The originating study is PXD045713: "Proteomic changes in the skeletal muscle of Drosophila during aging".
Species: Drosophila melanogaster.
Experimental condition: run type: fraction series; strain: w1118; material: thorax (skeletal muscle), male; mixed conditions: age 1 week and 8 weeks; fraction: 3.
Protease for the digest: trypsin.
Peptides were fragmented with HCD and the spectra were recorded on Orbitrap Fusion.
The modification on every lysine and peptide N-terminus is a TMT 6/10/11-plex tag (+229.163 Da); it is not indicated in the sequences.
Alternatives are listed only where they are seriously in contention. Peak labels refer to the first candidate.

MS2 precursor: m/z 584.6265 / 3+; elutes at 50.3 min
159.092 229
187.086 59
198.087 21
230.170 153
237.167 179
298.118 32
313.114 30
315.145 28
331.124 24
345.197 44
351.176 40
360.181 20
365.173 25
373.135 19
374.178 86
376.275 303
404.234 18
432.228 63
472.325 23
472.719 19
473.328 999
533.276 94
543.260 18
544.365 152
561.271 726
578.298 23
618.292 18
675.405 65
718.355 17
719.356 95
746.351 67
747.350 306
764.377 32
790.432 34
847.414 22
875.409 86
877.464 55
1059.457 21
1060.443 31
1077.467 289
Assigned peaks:
| m/z | ion |
|---|---|
| 376.275 | y1 |
| 473.328 | y2 |
| 237.167 | y2(2+) |
| 544.365 | y3 |
| 675.405 | y4 |
| 790.432 | y5 |
| 877.464 | y6 |
| 345.197 | b1 |
| 432.228 | b2 |
| 561.271 | b3 |
| 747.350 | b4 |
| 875.409 | b5 |
| 1077.467 | b7 |
| 543.260 | b3-H2O |
| 1059.457 | b7-H2O |
| 1060.443 | b7-NH3 |
| 404.234 | a2 |
| 533.276 | a3 |
| 719.356 | a4 |
| 847.414 | a5 |
| 313.114 | internal QSD-H2O |
| 315.145 | internal WQ |
| 331.124 | internal QSD |
| 159.092 | imm. W |
| 230.170 | cleaved tag |
Best match: DSEWQSDMAPK (99%)
Modified residues: only the fixed ones
Molecular formula: C70[13C]8H120N16[15N]2O25S
Mass error: -1.4 ppm
Share of listed intensity explained: 89%
Backbone bonds with an ion: 10 of 10
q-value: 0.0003
Source protein: Muscle LIM protein 60A (Mlp60A, B7YZP9)
Observed mass: 1750.858 Da